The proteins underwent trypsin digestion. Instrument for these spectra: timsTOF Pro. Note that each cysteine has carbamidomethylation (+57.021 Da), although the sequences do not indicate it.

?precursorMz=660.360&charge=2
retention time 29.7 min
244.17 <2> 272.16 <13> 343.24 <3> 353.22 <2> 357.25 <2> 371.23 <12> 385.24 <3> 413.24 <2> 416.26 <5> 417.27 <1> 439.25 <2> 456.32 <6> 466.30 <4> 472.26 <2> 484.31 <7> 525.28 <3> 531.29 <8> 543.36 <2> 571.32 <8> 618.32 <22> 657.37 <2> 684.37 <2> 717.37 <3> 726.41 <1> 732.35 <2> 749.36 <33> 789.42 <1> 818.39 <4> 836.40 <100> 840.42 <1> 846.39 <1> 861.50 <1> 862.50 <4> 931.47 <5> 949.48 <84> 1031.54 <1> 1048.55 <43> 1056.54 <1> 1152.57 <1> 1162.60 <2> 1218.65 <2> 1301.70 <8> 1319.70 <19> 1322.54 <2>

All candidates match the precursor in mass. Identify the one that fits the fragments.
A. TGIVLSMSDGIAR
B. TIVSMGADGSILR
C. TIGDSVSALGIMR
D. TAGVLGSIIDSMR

A.

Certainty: very high
Assignments:
mz,ion
836.40,y8
949.48,y9
1048.55,y10
749.36,y7
618.32,y6
1319.70,precursor
272.16,b3
371.23,b4
531.29,y5
484.31,b5
456.32,a5
416.26,y4
931.47,y9-H2O
818.39,y8-H2O
466.30,b5-H2O
343.24,a4
244.17,a3
684.37,b7-H2O
1218.65,y12
353.22,b4-H2O
1056.54,b11-H2O
789.42,b8